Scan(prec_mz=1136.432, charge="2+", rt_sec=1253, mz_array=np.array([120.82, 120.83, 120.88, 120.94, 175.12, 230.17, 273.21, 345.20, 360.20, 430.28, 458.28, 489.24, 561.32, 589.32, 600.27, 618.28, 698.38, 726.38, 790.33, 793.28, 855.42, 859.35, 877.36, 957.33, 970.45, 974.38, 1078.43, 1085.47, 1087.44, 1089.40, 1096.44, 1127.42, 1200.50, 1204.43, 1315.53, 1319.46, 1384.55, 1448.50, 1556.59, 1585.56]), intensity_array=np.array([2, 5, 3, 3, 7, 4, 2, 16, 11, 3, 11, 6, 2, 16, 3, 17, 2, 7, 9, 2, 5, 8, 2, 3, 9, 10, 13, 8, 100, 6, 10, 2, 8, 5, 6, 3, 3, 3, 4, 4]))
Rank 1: [+229.1629]-DLMHEDDDDS[+79.9663]GDEEGQR
Match confidence: confident, 99%
Other contenders: none in contention
Modified residues: a TMT 6/10/11-plex tag on the N-terminus and phosphorylation on S10; Chemical formula: C82[13C]4H132N24[15N]O43PS; Monoisotopic mass: 2270.8474 Da; Explained intensity: 88%; Backbone bonds with an ion: 14 of 16; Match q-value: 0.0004; From protein: NSFL1 cofactor p47 (nsfl1c, Q5U3U1); Protein's organism: Danio rerio; Precursor neutral mass: 2270.849 Da; Residues whose order the peaks leave open: G11-D12, G15-Q16
Assignments: 175.12 is y1, 360.20 is y3, 489.24 is y4, 618.28 is y5, 790.33 is y7, 957.33 is y8, 345.20 is b1, 458.28 is b2, 589.32 is b3, 726.38 is b4, 855.42 is b5, 970.45 is b6, 1085.47 is b7, 1200.50 is b8, 1315.53 is b9, 600.27 is y5-H2O, 859.35 is y8-H3PO4, 974.38 is y9-H3PO4, 1089.40 is y10-H3PO4, 1204.43 is y11-H3PO4, 1319.46 is y12-H3PO4, 1448.50 is y13-H3PO4, 1585.56 is y14-H3PO4, 793.28 is y14-H3PO4²⁺, 1384.55 is b10-H3PO4, 1556.59 is b12-H3PO4, 430.28 is a2, 561.32 is a3, 698.38 is a4, 1087.44 is precursor-H3PO4²⁺, 1127.42 is precursor-H2O²⁺, 230.17 is cleaved tag

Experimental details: Species of origin: Danio rerio. The sample: material: liver; extract: IMAC phosphopeptide enrichment; tmt mix: wild type and elovl6 knockout livers. Protease: trypsin. The fragmentation method was HCD, and the measurements were made on Q Exactive Plus.